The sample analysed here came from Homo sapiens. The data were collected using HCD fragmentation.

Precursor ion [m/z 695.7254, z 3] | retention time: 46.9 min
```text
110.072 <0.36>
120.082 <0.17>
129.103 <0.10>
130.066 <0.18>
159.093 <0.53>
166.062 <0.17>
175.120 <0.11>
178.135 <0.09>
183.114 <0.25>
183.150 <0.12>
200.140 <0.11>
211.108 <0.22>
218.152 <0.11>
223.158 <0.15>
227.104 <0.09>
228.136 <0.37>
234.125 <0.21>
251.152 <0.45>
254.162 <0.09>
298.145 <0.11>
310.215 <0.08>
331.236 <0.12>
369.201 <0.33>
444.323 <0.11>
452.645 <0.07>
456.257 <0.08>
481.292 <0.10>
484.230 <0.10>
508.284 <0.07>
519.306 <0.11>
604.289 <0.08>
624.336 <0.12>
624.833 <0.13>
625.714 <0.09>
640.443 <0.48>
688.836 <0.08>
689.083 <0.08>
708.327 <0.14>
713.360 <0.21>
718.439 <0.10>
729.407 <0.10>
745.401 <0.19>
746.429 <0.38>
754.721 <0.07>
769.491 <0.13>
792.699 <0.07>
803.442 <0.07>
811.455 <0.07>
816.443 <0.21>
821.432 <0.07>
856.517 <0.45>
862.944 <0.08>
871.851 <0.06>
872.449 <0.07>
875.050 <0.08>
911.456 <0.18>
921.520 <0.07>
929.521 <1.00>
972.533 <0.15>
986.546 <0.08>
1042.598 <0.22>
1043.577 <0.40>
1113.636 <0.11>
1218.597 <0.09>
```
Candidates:
1. LNPRPPAPEAWSEPVLLAK	confident
Modifications: none | Formula: C97H153N25O26 | Theoretical neutral mass: 2084.1419 Da | Precursor error: +6.0 ppm | Matched intensity: 55% | From protein: Sialidase-2 (NEU2, Q9Y3R4) | Precursor neutral mass: 2084.154 Da
Identified fragments:
929.521	y17^2
159.093	W immonium
640.443	y6
856.517	y8
1043.577	b10
746.429	b7
228.136	b2
1042.598	y9
211.108	b2-NH3
745.401	y14-H2O^2
972.533	b9
769.491	y7
331.236	y3
1113.636	y10
444.323	y4
218.152	y2
200.140	a2
519.306	internal-PRPPA
298.145	internal-APE
129.103	y1-H2O
729.407	b7-NH3
718.439	a7
481.292	b4
254.162	internal-PR
227.104	internal-PE
986.546	y18^2
310.215	internal-PVL
821.432	b15^2